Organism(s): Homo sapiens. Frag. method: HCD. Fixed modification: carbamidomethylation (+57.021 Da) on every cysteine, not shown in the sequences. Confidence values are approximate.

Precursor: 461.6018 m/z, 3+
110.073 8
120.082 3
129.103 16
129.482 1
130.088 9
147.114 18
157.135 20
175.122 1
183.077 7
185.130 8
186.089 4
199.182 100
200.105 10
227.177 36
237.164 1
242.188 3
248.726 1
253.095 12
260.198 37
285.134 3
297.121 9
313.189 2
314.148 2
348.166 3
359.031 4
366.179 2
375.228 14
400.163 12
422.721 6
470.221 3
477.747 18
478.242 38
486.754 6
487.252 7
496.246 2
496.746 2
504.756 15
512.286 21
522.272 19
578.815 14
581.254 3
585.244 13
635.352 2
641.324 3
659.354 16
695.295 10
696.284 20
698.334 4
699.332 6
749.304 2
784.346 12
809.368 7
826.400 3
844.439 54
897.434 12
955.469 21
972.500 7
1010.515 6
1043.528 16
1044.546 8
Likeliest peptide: LLLAQGQFHDLK
Probability correct: 0.99
Modifications: none
Theoretical neutral mass: 1381.7718 Da
Mass error: +8.5 ppm
Matched intensity: 78%
Bond coverage: 10 of 11
Taxon: Homo sapiens
Observed mass: 1381.784 Da
Order taken from the database: G6-Q7
Explained peaks: 147.114 [y1], 260.198 [y2], 375.228 [y3], 512.286 [y4], 659.354 [y5], 844.439 [y7], 422.721 [y7++], 972.500 [y8], 486.754 [y8++], 1043.528 [y9], 522.272 [y9++], 578.815 [y10++], 635.352 [y11++], 227.177 [b2], 129.103 [y1-H2O], 130.088 [y1-NH3], 242.188 [y2-H2O], 955.469 [y8-NH3], 477.747 [y8-H2O++], 478.242 [y8-NH3++], 199.182 [a2], 157.135 [LA-CO internal], 185.130 [LA internal], 186.089 [QG internal], 200.105 [AQ internal], 253.095 [HD internal], 285.134 [FH internal], 313.189 [LAQ internal], 314.148 [QGQ internal], 366.179 [HDL internal], 400.163 [FHD internal], 470.221 [GQFH internal], 110.073 [imm. H], 120.082 [imm. F], 487.252 [y8++ iso1]